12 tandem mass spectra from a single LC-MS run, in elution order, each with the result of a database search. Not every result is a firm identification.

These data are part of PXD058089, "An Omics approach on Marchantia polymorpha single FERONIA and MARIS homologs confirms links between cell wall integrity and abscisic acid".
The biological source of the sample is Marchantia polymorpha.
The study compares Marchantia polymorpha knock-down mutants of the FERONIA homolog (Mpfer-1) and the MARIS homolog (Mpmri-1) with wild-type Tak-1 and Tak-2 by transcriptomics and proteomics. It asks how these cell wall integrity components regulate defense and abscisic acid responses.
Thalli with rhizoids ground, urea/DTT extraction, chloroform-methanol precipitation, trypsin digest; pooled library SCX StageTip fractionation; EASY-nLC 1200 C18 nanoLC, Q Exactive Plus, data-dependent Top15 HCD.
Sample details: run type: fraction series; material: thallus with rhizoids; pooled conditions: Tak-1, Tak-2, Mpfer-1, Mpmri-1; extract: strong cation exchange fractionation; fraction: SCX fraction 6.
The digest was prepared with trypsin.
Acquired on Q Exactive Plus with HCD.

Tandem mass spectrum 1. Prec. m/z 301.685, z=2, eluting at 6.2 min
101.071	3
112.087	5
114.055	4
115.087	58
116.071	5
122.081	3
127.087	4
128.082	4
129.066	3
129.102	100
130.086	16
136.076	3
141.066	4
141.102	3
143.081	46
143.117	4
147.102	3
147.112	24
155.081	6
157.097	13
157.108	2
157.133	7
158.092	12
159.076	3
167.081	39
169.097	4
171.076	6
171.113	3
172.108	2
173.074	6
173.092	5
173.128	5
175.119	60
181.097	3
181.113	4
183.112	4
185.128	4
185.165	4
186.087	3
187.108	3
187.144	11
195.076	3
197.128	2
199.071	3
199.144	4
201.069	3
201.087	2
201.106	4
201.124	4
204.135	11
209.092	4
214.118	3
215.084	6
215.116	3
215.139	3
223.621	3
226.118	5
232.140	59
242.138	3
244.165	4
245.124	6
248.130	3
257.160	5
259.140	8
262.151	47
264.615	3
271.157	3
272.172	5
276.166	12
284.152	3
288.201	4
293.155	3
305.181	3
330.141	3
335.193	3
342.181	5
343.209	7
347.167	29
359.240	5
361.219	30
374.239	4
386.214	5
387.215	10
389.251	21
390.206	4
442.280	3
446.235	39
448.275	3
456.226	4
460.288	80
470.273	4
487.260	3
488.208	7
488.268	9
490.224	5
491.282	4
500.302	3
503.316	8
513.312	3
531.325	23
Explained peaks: y1+ 147.11, y2+ 204.14, y4+ 389.25, y5+ 460.29, y6+ 531.33, b2+ 143.08, b3+ 214.12, y1-H2O+ 129.10, y1-NH3+ 130.09, y2-NH3+ 187.11, a2+ 115.09, internal AGK 257.16
Peptide matches:
  AAAGKGK	65%
  another sequence or form	35%

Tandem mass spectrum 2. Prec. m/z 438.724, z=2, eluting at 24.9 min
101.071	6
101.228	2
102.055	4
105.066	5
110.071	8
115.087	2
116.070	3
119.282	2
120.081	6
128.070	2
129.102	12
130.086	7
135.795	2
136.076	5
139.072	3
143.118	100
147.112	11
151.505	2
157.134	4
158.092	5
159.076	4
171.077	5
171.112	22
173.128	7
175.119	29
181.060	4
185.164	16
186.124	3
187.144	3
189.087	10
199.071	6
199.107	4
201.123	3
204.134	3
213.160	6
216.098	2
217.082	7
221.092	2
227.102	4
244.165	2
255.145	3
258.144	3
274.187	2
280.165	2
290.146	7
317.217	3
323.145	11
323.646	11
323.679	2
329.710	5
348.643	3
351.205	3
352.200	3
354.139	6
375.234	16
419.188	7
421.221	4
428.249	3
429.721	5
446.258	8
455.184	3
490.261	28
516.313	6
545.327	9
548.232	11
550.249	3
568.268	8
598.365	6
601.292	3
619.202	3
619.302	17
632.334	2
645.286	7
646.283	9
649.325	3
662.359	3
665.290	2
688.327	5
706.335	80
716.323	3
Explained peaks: y1+ 175.12, y2+ 274.19, y3+ 375.23, y4+ 490.26, y5+ 619.30, y6+ 706.34, b2+ 171.11, b3+ 258.14, y1-NH3+ 158.09, y5-H2O+ 601.29, y6-H2O+ 688.33, a2+ 143.12, parent-H2O++ 429.72, internal LS-CO 173.13, internal SE-CO 189.09, internal SE-H2O 199.07, internal LS 201.12, internal SE 217.08, Imm-E 102.06
Peptide matches:
  GLSEDTVR	95%
Molecular formula: C35H61N11O15 | Monoisotopic mass: 875.4349 Da | Bonds covered: 6 of 7 | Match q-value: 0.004
Apparently also in the isolation window: LTHTDVPEEDR, charge 3, m/z 437.88; its peaks: y2+ 290.15, b3+ 352.20, y3+ 419.19, y4+ 548.23, b5+ 568.27, y5+ 645.29

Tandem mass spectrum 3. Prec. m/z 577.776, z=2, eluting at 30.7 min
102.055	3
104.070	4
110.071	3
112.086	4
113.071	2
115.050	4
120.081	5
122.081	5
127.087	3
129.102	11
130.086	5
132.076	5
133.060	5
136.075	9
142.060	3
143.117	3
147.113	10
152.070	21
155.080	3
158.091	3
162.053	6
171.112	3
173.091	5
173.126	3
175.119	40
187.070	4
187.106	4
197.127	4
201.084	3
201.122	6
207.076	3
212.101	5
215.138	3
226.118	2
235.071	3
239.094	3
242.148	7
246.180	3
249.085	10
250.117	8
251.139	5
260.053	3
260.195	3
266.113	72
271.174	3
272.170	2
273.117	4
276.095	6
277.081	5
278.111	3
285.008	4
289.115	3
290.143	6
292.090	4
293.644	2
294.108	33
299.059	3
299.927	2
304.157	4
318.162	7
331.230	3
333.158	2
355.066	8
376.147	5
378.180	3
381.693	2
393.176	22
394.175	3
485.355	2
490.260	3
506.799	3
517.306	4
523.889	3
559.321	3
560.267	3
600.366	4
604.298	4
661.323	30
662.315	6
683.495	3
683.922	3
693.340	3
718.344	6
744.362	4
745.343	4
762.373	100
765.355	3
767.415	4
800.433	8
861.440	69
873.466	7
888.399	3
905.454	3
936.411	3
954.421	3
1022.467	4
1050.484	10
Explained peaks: none made
Peptide matches: no reliable match

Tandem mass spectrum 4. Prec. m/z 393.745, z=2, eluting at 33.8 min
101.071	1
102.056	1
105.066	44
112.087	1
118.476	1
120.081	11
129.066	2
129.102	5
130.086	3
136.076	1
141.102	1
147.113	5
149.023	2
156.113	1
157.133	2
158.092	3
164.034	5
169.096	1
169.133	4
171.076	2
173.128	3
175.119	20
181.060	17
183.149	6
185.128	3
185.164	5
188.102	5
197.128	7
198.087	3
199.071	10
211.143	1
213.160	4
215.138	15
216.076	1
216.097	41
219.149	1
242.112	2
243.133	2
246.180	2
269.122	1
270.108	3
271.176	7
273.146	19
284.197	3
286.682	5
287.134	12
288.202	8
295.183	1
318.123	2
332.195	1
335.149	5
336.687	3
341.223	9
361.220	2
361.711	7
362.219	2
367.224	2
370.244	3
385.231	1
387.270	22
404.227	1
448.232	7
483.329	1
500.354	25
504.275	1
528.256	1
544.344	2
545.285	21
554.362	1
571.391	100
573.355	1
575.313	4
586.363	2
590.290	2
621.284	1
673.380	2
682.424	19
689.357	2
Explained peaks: y1+ 175.12, y2+ 288.20, y3+ 387.27, y4+ 500.35, y5+ 571.39, b2+ 216.10, b3+ 287.13, y1-NH3+ 158.09, y2-NH3+ 271.18, y3-NH3+ 370.24, y4-NH3+ 483.33, y5-NH3+ 554.36, y6-NH3+ 682.42, b2-H2O+ 198.09, b2-NH3+ 199.07, b3-H2O+ 269.12, b3-NH3+ 270.11, a2+ 188.10, parent-NH3++ 385.23, internal AI-CO 157.13, internal AI 185.13, internal IV-CO 185.16, internal IV 213.16, internal AIV 284.20, Imm-Q 101.07, Imm-R-NH3 112.09
Peptide matches:
  SQAIVLR	90%
Molecular formula: C34H63N11O10 | Monoisotopic mass: 785.4759 Da | Bonds covered: 5 of 6 | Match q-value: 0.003

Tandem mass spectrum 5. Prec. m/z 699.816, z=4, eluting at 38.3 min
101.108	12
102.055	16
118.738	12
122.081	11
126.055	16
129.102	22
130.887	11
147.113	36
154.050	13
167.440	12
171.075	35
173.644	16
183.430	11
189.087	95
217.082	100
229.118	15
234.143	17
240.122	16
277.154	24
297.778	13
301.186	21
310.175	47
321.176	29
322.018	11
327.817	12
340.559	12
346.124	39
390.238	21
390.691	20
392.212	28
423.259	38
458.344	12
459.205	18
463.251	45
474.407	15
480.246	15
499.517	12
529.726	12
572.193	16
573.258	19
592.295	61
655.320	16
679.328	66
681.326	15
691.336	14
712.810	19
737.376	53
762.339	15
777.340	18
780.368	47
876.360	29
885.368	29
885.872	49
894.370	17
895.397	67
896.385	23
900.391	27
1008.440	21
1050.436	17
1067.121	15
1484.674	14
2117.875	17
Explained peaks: none made
Peptide matches: no peptide assigned

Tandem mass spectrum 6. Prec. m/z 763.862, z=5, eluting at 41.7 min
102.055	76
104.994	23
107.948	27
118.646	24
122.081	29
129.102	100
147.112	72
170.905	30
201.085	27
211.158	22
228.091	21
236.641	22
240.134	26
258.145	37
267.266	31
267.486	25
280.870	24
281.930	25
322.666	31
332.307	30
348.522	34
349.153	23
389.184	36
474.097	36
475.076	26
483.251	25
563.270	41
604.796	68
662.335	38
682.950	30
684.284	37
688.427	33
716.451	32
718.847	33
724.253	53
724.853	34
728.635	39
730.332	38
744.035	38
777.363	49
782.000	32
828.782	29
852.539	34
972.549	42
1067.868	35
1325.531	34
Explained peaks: none made
Peptide matches: no confident match

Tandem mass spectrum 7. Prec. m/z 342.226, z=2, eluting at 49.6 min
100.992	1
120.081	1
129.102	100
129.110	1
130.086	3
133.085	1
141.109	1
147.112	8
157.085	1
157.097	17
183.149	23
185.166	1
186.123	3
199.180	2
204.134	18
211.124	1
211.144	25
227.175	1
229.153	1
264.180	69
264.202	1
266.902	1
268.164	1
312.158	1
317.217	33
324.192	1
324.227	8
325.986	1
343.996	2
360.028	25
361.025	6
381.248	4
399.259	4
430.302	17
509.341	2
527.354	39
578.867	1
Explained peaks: y1+ 147.11, y2+ 204.13, y3+ 317.22, y4+ 430.30, y5+ 527.35, y5++ 264.18, b2+ 157.10, y1-NH3+ 130.09, y2-H2O+ 186.12, a2+ 129.10, internal PL-CO 183.15, internal LL-CO 199.18, internal PL 211.14, internal LL 227.18, internal PLL 324.23, internal PLLG 381.25
Peptide matches:
  GVPLLGK	90%
Molecular formula: C32H58N8O8 | Monoisotopic mass: 682.4378 Da | Bonds covered: 5 of 6 | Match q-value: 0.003

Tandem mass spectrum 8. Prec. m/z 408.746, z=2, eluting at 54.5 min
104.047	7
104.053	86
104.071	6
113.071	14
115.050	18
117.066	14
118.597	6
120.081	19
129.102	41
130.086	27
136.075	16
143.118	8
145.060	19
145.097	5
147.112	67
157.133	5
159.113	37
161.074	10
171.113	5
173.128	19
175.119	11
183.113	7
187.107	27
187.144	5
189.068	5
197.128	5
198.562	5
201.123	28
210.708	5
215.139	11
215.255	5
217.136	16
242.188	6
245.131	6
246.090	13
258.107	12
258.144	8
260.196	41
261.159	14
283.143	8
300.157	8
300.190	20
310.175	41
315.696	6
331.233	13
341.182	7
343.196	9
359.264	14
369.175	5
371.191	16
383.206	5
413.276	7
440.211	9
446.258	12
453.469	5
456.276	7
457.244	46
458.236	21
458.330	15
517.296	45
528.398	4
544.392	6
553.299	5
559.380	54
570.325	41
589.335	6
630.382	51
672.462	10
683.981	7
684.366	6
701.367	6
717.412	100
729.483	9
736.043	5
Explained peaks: none made
Peptide matches: unknown
Seems to contain ions of: SGITVVLK, charge 2, m/z 408.76; its peaks: b2+ 145.06, y1+ 147.11, b3+ 258.14, y2+ 260.20, y3+ 359.26, y4+ 458.33, y5+ 559.38, y6+ 672.46, y7+ 729.48

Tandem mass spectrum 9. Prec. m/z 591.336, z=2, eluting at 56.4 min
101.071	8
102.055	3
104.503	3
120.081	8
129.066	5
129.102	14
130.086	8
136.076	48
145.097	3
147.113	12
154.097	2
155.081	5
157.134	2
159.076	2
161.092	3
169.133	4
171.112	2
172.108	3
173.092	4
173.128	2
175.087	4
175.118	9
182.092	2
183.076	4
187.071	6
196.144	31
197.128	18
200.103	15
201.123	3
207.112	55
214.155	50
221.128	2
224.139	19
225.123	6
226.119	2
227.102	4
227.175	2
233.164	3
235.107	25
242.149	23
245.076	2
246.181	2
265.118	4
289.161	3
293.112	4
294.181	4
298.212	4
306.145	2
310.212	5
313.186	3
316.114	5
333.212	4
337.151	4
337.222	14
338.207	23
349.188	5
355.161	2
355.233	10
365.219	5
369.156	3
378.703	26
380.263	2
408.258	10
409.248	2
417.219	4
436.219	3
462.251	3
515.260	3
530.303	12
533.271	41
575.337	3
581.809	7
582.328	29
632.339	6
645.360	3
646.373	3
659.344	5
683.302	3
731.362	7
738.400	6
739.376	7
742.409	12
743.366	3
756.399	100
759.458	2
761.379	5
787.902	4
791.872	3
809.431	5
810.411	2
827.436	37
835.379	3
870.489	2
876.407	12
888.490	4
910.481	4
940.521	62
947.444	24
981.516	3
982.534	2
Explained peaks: none made
Peptide matches: unassigned

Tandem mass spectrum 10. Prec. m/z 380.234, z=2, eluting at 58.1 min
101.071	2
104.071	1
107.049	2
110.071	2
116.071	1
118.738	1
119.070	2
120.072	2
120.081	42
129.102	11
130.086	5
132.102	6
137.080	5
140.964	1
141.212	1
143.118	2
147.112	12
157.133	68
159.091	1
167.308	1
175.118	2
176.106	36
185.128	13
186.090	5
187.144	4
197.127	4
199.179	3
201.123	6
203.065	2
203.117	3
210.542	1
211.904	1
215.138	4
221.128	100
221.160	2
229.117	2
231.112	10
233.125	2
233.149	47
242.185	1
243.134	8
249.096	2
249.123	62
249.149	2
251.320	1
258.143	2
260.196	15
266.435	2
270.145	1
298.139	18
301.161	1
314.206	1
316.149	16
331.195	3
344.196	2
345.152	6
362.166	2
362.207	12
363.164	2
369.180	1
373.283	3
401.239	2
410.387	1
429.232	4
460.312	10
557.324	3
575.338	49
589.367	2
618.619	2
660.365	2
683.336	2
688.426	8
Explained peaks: y1+ 147.11, y2+ 260.20, y3+ 373.28, y4+ 460.31, y5+ 575.34, y6+ 688.43, b2+ 185.13, y1-H2O+ 129.10, y1-NH3+ 130.09, y2-H2O+ 242.19, y5-H2O+ 557.32, b4-H2O+ 369.18, a2+ 157.13, internal LDS-H2O 298.14, internal SLL 314.21, internal LDS 316.15, internal LDSL 429.23
Peptide matches:
  ALDSLLK	85%
  AIDSLLK	15%
These differ only by I and L, which have the same mass.
Molecular formula: C34H62N8O11 | Monoisotopic mass: 758.4538 Da | Bonds covered: 6 of 6 | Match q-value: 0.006

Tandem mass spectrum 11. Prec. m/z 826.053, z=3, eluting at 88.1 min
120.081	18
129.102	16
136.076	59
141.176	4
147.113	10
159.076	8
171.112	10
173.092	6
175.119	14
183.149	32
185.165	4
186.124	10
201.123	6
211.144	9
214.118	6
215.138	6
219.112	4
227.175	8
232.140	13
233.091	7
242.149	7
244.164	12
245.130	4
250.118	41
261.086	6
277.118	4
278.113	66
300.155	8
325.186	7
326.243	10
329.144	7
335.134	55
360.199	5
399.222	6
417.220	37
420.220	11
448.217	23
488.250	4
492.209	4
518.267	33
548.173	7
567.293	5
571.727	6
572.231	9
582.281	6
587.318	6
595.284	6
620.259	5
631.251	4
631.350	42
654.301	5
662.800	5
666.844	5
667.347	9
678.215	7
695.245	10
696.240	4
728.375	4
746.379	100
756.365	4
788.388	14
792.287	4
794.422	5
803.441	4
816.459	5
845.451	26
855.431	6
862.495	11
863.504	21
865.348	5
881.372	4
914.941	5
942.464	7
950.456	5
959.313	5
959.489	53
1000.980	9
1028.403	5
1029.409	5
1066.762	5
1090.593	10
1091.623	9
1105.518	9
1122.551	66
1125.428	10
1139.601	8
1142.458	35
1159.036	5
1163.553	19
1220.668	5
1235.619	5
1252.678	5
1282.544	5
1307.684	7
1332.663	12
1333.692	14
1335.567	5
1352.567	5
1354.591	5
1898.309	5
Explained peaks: none made
Peptide matches: none found

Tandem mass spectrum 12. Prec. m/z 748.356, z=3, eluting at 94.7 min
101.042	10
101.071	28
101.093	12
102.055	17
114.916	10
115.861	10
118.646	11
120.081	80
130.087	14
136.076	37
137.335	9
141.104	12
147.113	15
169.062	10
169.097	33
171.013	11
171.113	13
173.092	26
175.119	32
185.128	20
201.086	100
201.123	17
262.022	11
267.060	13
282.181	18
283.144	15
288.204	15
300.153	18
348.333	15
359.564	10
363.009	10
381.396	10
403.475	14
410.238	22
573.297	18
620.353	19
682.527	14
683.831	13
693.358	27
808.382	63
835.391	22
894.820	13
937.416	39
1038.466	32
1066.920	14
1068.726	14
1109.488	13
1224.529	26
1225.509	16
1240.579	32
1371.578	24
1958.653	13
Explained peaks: y1+ 175.12, y2+ 288.20, y5+ 693.36, y6+ 808.38, y7+ 937.42, y8+ 1038.47, y10+ 1224.53, b2+ 201.09, b3+ 300.15, a2+ 173.09, internal PA 169.10, internal AL 185.13, internal PAL 282.18, internal PALQ 410.24, internal PALQY 573.30, Imm-Q 101.07, Imm-E 102.06, Imm-F 120.08, Imm-Y 136.08
Peptide matches:
  AEVPALQYFDATEDFEELR	99%
Molecular formula: C101H147N23O35 | Monoisotopic mass: 2242.0430 Da | Bonds covered: 9 of 18 | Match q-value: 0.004